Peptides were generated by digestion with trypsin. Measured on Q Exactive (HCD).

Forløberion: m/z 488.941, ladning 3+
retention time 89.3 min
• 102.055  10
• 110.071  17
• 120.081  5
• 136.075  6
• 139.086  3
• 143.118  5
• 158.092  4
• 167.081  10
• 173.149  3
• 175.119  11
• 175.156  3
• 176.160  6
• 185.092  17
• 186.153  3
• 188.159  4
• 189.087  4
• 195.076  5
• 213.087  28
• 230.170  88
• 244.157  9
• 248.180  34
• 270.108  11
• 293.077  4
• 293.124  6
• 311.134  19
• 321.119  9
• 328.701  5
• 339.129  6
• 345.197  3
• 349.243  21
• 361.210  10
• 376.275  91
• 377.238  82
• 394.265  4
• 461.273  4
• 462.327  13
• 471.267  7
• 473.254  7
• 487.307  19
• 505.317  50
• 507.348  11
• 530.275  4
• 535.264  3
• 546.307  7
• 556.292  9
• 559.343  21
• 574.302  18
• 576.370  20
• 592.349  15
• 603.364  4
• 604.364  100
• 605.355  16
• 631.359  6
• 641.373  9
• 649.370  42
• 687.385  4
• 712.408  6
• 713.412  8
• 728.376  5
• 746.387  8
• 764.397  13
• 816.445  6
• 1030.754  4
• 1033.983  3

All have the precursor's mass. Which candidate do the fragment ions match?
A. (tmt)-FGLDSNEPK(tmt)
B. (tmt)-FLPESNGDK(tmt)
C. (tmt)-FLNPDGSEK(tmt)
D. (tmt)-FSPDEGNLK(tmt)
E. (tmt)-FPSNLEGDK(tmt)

C

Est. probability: 99%
Peaks accounted for:
102.055	immonium E
120.081	immonium F
185.092	internal PD-CO
213.087	internal PD
230.170	tag ion
244.157	y2-H2O(2+)
270.108	internal PDG
349.243	a1
376.275	y1
377.238	b1
462.327	a2
487.307	y2-H2O
505.317	y2
576.370	a3
592.349	y3
604.364	b3
631.359	y4-H2O
649.370	y4
746.387	y5-H2O
764.397	y5
816.445	b5